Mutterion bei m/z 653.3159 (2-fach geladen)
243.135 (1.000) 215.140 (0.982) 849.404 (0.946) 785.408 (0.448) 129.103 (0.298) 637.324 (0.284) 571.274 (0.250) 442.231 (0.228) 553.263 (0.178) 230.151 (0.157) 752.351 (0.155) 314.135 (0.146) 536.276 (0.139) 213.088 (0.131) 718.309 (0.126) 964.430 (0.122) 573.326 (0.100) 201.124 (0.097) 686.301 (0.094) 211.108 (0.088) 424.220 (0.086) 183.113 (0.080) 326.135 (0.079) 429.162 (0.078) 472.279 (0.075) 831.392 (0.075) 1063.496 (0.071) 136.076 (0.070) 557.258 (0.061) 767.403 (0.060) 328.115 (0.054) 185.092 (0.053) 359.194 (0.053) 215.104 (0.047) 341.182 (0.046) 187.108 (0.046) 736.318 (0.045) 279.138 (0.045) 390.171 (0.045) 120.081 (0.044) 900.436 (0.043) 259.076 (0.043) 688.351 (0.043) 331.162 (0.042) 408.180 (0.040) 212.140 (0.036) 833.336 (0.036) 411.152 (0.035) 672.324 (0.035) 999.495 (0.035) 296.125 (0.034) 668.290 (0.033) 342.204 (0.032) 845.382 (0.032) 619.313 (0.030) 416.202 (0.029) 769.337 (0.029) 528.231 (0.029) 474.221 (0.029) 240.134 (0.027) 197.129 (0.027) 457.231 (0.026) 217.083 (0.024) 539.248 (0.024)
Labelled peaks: 279.14 (y2 +M[Oxidation]L) | 408.18 (y3 +E) | 536.28 (y4 +K) | 637.32 (y5 +T) | 752.35 (y6 +D) | 849.40 (y7 +P) | 964.43 (y8 +D) | 1063.50 (y9 +V) | 243.14 (b2 +IE) | 342.20 (b3 +V) | 457.23 (b4 +D) | 390.17 (y3-18) | 472.28 (y4-64) | 573.33 (y5-64) | 619.31 (y5-18) | 688.35 (y6-64) | 785.41 (y7-64) | 831.39 (y7-18) | 416.20 (y7-18^2) | 900.44 (y8-64) | 999.50 (y9-64) | 215.14 (a2) | 185.09 (int DP-28) | 187.11 (int VD-28) | 212.14 (int TK-18) | 213.09 (int DP) | 215.10 (int VD) | 217.08 (int DT) | 230.15 (int TK) | 296.13 (int PDT-18) | 314.14 (int PDT) | 328.12 (int DPD) | 341.18 (int TKE-18) | 359.19 (int TKE) | 429.16 (int DPDT) | 442.23 (int PDTK) | 474.22 (int DTKE) | 571.27 (int PDTKE) | 718.31 (int PDTKEM[Oxidation])
Peptide: IEVDPDTKEM[Oxidation]L
Confidence: 99%
Modified residues: oxidation on M10
Molecular formula: C55H92N12O22S
Calculated monoisotopic mass: 1304.6170 Da
Precursor mass error: +0.2 ppm
Intensity explained: 79%
Backbone bonds with an ion: 8 of 10
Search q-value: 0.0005
Protein: Small ribosomal subunit protein eS17 (RPS17, P08708)
Protein's organism: Homo sapiens
Order taken from the database: I1-E2, M10-L11

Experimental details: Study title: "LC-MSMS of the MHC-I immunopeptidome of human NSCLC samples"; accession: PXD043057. The sample material stems from Homo sapiens. Sample conditions: material: lung tumor tissue; clinical group: non-small cell lung carcinoma; extract: MHC class I immunoprecipitation (W6/32), eluted peptides. These are peptides measured without any protease digest. The spectra were recorded on orbitrap.